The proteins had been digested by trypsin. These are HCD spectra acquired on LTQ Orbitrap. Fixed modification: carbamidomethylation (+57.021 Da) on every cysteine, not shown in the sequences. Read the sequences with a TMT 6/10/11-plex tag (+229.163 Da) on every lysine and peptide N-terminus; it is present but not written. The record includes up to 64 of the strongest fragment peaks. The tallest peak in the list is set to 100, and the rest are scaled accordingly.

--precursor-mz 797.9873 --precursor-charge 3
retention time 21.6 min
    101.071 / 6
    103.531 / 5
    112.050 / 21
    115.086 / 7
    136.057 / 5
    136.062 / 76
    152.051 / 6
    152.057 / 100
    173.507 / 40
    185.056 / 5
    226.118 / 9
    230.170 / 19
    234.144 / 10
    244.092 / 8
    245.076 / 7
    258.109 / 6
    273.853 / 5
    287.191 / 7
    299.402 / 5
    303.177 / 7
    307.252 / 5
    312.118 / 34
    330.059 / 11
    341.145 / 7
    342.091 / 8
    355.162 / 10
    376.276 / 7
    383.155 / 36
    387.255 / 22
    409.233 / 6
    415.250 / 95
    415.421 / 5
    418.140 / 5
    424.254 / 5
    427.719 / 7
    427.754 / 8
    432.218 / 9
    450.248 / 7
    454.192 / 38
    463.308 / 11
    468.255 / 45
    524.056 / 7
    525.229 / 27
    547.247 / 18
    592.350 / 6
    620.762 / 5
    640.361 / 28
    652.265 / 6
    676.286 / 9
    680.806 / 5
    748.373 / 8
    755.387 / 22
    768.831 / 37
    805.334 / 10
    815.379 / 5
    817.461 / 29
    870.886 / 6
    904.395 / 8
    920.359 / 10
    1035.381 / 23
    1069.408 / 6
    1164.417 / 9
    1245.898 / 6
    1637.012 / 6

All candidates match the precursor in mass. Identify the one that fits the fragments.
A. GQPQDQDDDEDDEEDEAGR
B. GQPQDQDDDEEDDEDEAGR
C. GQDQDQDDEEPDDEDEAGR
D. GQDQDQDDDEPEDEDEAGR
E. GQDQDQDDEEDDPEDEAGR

Answer: A (GQPQDQDDDEDDEEDEAGR). Tally of matched b and y ions: 12 for A, 10 for B, 6 for C, 7 for D and 6 for E.

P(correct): 0.99
What each peak is: 101.071: Q immonium | 230.170: intact tag | 258.109: internal EAG | 287.191: b1+ | 303.177: y3+ | 341.145: internal PQD | 387.255: a2+ | 415.250: b2+ | 432.218: y4+ | 547.247: y5+ | 640.361: b4+ | 676.286: y6+ | 755.387: b5+ | 805.334: y7+ | 920.359: y8+ | 1035.381: y9+ | 1164.417: y10+